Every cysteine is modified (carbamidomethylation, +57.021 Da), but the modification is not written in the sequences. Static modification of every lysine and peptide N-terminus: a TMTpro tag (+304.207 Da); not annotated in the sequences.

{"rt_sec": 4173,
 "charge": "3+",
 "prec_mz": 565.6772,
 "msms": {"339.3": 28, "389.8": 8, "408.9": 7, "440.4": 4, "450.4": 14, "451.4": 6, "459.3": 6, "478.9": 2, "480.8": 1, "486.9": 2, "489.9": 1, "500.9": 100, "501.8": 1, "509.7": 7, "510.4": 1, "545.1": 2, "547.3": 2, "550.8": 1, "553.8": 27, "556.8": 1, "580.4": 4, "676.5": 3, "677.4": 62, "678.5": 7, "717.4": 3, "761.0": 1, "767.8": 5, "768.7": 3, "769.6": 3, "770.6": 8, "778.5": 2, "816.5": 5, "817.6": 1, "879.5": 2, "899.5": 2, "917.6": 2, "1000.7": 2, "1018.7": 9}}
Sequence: ADLIVTTPEK, probability 0.99
Mods: only the fixed ones
Formula: C64[13C]14H133N13[15N]4O23
Mass error: -0.8 ppm
Matched intensity: 76%
Bond coverage: 5 of 9
Taxon: Homo sapiens
Order not shown by the fragments: A1-I4, E9-K10
Marked peaks: 339.3: y3^2, 389.8: y4^2, 408.9: b5^2, 440.4: y5^2, 450.4: b6-18^2, 459.3: b6^2, 500.9: b7-18^2, 580.4: y2, 677.4: y3, 678.5: y3 isotope, 717.4: b4, 816.5: b5, 817.6: b5 isotope, 879.5: y5, 917.6: b6, 1018.7: b7

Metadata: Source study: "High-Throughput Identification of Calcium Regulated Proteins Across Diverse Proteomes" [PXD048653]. Biological source: Homo sapiens. Experimental condition: strain: HEK293T; material: cell lysate, soluble fraction after heating; treatment: thermal gradient 42-62 °C (PISA); fraction: 3. Digest: trypsin. Recorded with CID fragmentation (instrument: Orbitrap Eclipse). Fragment m/z values are accurate only to about 0.5.